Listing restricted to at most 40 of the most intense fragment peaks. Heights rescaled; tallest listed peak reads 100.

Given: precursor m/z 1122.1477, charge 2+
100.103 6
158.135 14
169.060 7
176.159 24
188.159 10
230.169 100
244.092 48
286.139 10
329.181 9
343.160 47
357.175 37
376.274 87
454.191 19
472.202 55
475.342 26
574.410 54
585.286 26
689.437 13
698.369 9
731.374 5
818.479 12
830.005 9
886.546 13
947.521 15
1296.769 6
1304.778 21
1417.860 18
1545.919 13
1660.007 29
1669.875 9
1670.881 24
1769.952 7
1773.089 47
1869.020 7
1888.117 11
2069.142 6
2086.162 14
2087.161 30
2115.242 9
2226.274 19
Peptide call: (ac)-SGGLDILQLK(tmt)EEDVVK(tmt) (confident)
PTMs: acetylation on the N-terminus, a TMT 6/10/11-plex tag on K10 and a TMT 6/10/11-plex tag on K16; Bond coverage: 13 of 15; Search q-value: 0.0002; Source protein: Small ribosomal subunit protein uS2 (v1g198553, A7RKS5); Residues: 2-17; Observed mass: 2242.281 Da
Peak identities:
- 230.169: tag ion
- 376.274: y1
- 472.202: b5
- 574.410: y3
- 244.092: b3
- 343.160: internal GGLD
- 357.175: b4
- 475.342: y2
- 585.286: b6
- 1304.778: y7
- 454.191: b5-H2O
- 1417.860: y8
- 947.521: y6
- 886.546: y11++
- 1545.919: y9
- 689.437: y4
- 818.479: y5
- 286.139: internal GLD
- 698.369: b7
- 830.005: y10++
- 329.181: a4
- 1669.875: b13
- 169.060: b2-H2O
- 1296.769: b10
- 731.374: internal K(tmt)EED

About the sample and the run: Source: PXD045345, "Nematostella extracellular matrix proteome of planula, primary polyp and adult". Source organism: Nematostella vectensis. Sample details: material: decellularized mesoglea (extracellular matrix). The protease used was trypsin. What were the spectra measured on? Q Exactive.